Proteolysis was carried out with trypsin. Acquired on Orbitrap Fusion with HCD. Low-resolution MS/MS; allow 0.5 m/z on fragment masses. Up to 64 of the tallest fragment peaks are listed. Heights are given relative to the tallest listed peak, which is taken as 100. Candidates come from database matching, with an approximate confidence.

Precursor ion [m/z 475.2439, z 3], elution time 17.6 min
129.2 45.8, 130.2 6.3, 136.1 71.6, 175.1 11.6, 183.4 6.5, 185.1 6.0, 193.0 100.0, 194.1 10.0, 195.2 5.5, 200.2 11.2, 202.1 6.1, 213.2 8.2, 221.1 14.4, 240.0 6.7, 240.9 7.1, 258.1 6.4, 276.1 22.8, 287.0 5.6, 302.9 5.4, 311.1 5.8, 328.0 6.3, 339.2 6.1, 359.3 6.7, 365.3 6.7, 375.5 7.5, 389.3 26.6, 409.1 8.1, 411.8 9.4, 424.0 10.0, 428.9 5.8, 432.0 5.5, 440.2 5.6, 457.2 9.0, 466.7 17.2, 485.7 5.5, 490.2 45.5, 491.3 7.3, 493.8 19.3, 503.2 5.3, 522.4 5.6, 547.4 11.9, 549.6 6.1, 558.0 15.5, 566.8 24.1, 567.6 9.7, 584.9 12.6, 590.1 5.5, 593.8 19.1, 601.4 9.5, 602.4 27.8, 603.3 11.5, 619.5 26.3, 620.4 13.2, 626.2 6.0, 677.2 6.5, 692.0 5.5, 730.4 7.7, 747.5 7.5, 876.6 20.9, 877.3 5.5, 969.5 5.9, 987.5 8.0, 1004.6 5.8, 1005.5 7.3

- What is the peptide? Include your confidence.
  * GYAKQEQETLTR, almost certain, 99%

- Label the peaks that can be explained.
  136.1: immonium Y; 175.1: y1; 193.0: a2; 221.1: b2; 258.1: y2-H2O; 276.1: y2; 339.2: b6 2+; 389.3: y3; 490.2: y4; 491.3: y4 iso1; 493.8: y8-H2O 2+; 558.0: y9-H2O 2+; 566.8: y9 2+; 601.4: y5-H2O; 602.4: y10 2+ or y5-NH3; 619.5: y5; 620.4: y5 iso1; 677.2: b6; 747.5: y6; 876.6: y7; 1004.6: y8

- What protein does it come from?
  LemA family protein (BK022_00730, A0A1S1P5F0), residues 75 to 86; number of other genes with the same peptide: 2.

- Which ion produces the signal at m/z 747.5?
  The m/z 747.5 peak is y6, meaning the last 6 residues (QETLTR), charge 1+.